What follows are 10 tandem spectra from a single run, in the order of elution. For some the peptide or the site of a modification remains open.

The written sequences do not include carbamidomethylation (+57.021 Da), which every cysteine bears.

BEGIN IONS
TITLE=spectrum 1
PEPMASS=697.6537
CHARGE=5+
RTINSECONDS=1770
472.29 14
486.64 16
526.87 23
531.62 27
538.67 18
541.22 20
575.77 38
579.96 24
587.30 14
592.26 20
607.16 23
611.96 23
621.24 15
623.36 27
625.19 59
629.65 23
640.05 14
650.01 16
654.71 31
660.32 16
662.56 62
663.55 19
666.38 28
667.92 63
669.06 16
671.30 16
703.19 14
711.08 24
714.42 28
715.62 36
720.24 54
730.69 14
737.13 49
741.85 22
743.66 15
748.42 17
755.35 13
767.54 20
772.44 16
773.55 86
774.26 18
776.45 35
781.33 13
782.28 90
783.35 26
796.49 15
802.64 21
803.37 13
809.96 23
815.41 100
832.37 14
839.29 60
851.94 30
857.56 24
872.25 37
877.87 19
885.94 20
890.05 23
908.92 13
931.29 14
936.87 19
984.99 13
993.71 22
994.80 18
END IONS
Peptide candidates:
* CDQHTDCYSCTANTNDCHWCN[Deamidated]DHCVPR (0.20)
* CDQHTDCYSCTANTN[Deamidated]DCHWCNDHCVPR (0.10)
Positional isomers that this scan does not fully resolve.
Measured neutral mass: 3483.232 Da
Peak labels (best match):
b4: 541.22
y17^3: 720.24
y18^3: 773.55
y13^2: 885.94
y15^2: 993.71

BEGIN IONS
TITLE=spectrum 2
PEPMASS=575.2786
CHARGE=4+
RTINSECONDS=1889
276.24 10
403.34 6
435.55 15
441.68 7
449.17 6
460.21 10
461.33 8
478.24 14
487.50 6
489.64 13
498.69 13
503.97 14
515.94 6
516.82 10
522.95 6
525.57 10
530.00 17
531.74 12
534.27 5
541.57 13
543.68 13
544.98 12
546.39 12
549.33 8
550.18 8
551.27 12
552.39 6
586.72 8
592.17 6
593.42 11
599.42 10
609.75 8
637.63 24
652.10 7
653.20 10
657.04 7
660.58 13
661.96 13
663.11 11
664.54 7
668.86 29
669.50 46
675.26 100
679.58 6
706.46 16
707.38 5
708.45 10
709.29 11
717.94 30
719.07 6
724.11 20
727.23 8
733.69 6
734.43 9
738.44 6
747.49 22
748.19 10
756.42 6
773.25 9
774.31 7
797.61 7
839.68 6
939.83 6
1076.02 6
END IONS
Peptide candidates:
* FKLDDDLEHQ[Deamidated]GGHVLDHGHK (0.90)
Formula: C100H148N30O33
From protein: Kininogen-1 (KNG1, P01042)
Position in protein: 477-496
Measured neutral mass: 2297.085 Da
Peak labels:
b2: 276.24
y7^2: 403.34
y4-H2O: 460.21
y4: 478.24
b14^3: 531.74
y5 or y11^2: 593.42
y17^3: 637.63
y12^2: 661.96
y18^3: 675.26
y6: 706.46
y6+i: 707.38
b6: 734.43
b13-H2O^2: 738.44
b13^2: 747.49
y19^2: 1076.02

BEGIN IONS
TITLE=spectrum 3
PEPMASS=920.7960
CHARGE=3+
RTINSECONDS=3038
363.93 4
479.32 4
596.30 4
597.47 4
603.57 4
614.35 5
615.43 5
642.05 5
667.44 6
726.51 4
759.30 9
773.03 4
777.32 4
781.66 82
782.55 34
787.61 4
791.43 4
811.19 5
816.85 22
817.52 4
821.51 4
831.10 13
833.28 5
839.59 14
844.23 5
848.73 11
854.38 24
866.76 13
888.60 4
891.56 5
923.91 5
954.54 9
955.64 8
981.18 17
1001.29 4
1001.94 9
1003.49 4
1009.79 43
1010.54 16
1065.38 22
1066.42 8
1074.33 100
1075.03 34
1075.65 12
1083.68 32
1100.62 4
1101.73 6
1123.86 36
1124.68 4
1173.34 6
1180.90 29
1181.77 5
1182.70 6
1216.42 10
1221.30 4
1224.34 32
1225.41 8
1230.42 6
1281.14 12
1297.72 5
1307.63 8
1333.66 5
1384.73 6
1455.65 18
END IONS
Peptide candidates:
* SLLSNVEGDNAVPMQHNN[Deamidated]RPTQPLK (0.90)
Formula: C116H190N36O40S
From protein: Carbonic anhydrase 1 (CA1, P00915)
Position in protein: 229-253
Measured neutral mass: 2759.366 Da
Peak labels:
b6-H2O: 596.30
y10^2: 603.57
b6: 614.35
y13^2: 781.66
y22^3: 816.85
y7-H2O: 821.51
y14^2: 831.10
y7: 839.59
y23^3: 854.38
y15^2: 866.76
y8: 954.54
y17^2: 981.18
y18^2: 1009.79
y19-H2O^2 or y19-NH3^2: 1065.38
y19^2: 1074.33
b11: 1100.62
y20^2: 1123.86
y21^2: 1180.90
y22^2: 1224.34
b24^2: 1307.63
y11: 1333.66

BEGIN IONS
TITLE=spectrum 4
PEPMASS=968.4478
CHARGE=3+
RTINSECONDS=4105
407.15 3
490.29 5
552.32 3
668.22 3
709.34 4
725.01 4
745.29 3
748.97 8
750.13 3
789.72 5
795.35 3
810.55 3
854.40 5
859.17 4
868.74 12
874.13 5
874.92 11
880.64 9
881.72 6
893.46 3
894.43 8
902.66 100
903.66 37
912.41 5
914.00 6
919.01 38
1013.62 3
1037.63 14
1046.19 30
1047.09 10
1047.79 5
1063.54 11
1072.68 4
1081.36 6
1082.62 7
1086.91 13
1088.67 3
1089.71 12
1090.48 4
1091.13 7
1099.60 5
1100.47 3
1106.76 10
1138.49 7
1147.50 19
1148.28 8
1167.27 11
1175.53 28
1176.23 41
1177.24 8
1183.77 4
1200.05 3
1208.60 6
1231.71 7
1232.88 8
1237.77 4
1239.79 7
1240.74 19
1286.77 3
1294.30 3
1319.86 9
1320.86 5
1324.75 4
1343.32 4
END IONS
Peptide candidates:
* YTCQGN[Deamidated]SWTPPISNSLTCEKDTLTK at M+1 (0.85)
Formula: C123H192N32O45S2
From protein: Complement component C6 (C6, P13671)
Position in protein: 744-768
Measured neutral mass: 2902.322 Da (M+1 peak)
Peak labels:
b3-H2O: 407.15
y13^2: 748.97
y16^2: 902.66
y18^2: 1046.19
y19^2: 1089.71
y20^2: 1147.50
y21^2: 1175.53
y10: 1208.60
y22^2: 1239.79
y23^2: 1319.86

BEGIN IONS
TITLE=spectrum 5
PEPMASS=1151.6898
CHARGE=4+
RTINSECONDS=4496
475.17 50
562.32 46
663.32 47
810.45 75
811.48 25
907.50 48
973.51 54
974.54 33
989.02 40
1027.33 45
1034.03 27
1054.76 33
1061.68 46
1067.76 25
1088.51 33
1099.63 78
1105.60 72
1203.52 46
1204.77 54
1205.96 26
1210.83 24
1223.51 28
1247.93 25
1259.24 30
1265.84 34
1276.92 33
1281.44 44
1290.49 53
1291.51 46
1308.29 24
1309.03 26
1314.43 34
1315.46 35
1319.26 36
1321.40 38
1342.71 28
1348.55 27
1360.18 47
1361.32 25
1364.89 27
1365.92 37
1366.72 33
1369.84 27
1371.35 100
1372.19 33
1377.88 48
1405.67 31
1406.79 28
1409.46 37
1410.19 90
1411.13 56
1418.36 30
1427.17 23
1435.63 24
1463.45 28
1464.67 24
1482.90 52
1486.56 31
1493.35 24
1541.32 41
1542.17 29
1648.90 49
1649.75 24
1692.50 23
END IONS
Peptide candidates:
* QSGSECICMSPEEDCSHHSEDLCVFDTDSN[Deamidated]DYFTSPACK at M+1 (0.80)
Measured neutral mass: 4602.730 Da (M+1 peak)
Peak labels:
y4: 475.17
y5: 562.32
y6: 663.32
y7: 810.45
y7+i: 811.48
y8: 973.51
y8+i: 974.54
y9: 1088.51
y10: 1203.52
b31^3: 1210.83
y32^3: 1281.44
y11: 1290.49
y11+i: 1291.51
b33^3: 1314.43
y33^3: 1319.26
b12-H2O: 1348.55
y12: 1405.67
y12+i: 1406.79
b24^2: 1418.36
y37^3: 1463.45

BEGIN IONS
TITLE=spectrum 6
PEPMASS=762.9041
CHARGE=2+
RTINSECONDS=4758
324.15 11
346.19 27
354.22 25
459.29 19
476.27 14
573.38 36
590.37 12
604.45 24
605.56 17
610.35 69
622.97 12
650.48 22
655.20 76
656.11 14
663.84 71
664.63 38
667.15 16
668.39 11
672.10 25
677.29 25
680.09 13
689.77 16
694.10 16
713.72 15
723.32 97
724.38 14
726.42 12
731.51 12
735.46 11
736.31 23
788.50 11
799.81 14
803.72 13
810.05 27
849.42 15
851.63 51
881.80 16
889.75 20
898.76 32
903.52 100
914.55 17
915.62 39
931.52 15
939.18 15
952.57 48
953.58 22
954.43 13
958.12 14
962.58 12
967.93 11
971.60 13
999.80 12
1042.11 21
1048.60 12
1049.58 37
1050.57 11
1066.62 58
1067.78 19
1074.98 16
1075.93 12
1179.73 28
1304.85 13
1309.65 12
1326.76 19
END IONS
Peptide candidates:
* VVFLNTQLCQFR (0.99)
Formula: C69H109N19O18S
From protein: Carboxypeptidase N subunit 2 (CPN2, P22792)
Position in protein: 78-89
Measured neutral mass: 1523.794 Da
Peak labels:
b3: 346.19
b4: 459.29
b5: 573.38
y9^2: 590.37
y4: 610.35
y10^2: 663.84
y11^2: 713.72
y5: 723.32
y5+i: 724.38
y6: 851.63
b8: 915.62
y7: 952.57
y7+i: 953.58
y8-H2O: 1048.60
y8-NH3: 1049.58
y8-NH3+i: 1050.57
y8: 1066.62
y8+i: 1067.78
y9: 1179.73
y10: 1326.76

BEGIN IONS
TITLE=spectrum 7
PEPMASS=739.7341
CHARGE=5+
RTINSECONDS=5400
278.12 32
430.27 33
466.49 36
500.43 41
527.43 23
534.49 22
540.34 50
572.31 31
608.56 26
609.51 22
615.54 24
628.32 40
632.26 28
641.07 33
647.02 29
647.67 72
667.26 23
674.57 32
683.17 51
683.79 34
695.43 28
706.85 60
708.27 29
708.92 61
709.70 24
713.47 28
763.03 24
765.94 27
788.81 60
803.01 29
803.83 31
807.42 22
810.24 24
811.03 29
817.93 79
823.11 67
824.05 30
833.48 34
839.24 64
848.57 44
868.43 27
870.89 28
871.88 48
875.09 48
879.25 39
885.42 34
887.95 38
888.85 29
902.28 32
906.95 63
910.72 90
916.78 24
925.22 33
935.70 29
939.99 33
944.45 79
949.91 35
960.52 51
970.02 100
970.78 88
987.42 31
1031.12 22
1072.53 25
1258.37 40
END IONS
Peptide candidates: unknown
Measured neutral mass: 3693.634 Da

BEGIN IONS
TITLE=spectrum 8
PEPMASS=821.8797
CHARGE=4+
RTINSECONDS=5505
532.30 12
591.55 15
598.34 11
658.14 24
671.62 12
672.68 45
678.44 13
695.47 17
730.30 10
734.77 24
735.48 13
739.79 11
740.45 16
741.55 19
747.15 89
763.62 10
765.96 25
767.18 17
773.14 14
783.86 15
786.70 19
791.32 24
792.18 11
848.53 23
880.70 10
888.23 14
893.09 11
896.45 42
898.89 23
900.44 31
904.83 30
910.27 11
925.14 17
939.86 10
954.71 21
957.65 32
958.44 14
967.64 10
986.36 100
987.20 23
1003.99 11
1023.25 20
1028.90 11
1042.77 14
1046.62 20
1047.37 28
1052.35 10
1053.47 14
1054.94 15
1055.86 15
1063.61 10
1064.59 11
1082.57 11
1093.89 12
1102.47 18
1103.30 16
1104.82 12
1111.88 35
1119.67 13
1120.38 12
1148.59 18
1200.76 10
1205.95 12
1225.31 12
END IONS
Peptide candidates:
* SLGPNSCSAN[Deamidated]GPGLYLIHGPN[Deamidated]LYCYSDVEK (0.75)
* SLGPN[Deamidated]SCSAN[Deamidated]GPGLYLIHGPNLYCYSDVEK (0.10)
* SLGPN[Deamidated]SCSANGPGLYLIHGPN[Deamidated]LYCYSDVEK (0.10)
Positional isomers that this scan does not fully resolve.
From protein: Hemopexin (HPX, P02790)
Position in protein: 412-441
Measured neutral mass: 3283.490 Da
Peak labels (best match):
y6: 740.45
y19^3: 747.15
y7: 900.44
y16^2: 986.36
b21^2: 1054.94
y8: 1063.61
b22^2: 1111.88
y19^2: 1120.38
y20^2: 1148.59

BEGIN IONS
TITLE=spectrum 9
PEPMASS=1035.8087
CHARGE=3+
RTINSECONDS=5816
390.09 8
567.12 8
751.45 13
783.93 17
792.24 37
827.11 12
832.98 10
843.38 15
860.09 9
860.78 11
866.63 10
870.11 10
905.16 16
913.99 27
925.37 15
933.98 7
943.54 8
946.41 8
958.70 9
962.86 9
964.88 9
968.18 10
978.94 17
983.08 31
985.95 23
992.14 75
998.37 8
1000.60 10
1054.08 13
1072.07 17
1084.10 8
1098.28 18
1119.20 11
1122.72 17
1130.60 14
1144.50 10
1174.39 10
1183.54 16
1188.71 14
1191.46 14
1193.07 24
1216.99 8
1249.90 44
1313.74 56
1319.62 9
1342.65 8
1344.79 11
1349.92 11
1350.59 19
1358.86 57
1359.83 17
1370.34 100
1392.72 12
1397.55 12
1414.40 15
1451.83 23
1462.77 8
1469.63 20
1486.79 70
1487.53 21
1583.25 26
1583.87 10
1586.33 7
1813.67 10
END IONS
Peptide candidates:
* FLEPFDIDDHQQVHCPYDQLQIYAN (0.90)
Formula: C140H197N35O44S
From protein: Complement C1r subcomponent (C1R, P00736)
Position in protein: 236-260
Measured neutral mass: 3104.404 Da
Peak labels:
b3: 390.09
b13-H2O^2: 783.93
b22^3: 913.99
y8-H2O: 946.41
b23^3: 968.18
b24^3: 992.14
y18^2: 1122.72
b19^2: 1193.07
b20^2: 1249.90
b21^2: 1313.74
y22^2: 1358.86
b22^2: 1370.34
b23^2: 1451.83
b24^2: 1486.79

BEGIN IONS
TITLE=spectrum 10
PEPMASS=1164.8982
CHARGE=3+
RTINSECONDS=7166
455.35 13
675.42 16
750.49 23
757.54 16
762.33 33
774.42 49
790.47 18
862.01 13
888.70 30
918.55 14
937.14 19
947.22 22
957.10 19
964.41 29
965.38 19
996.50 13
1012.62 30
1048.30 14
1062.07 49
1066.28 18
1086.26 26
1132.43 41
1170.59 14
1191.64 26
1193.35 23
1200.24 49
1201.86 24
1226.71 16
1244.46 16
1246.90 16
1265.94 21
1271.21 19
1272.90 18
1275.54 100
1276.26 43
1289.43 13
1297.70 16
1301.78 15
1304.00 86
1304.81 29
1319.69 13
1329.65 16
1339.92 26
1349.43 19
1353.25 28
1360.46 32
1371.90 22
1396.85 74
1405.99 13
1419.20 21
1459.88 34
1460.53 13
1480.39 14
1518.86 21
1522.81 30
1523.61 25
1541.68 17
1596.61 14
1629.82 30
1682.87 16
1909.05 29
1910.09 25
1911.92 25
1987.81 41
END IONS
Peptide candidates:
* [Formyl]-SFAAGIQALGGTNINDAMLMAVQLLDSSNQEER (0.40)
Measured neutral mass: 3491.673 Da
Peak labels:
y5: 675.42
y6: 762.33
b8: 774.42
y8: 964.41
y8+i: 965.38
y22^2: 1246.90
y23^2: 1275.54
a14 or y11-NH3: 1301.78
y24^2: 1304.00
b14: 1329.65
y25^2: 1360.46
y27^2: 1459.88
b17: 1629.82

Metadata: The biological material was derived from Homo sapiens. Sample details: material: blood plasma, immunodepleted of 14 abundant proteins. The digestion used trypsin. Measured on LTQ Orbitrap Elite (CID). Expect fragment mass errors of up to 0.5 m/z.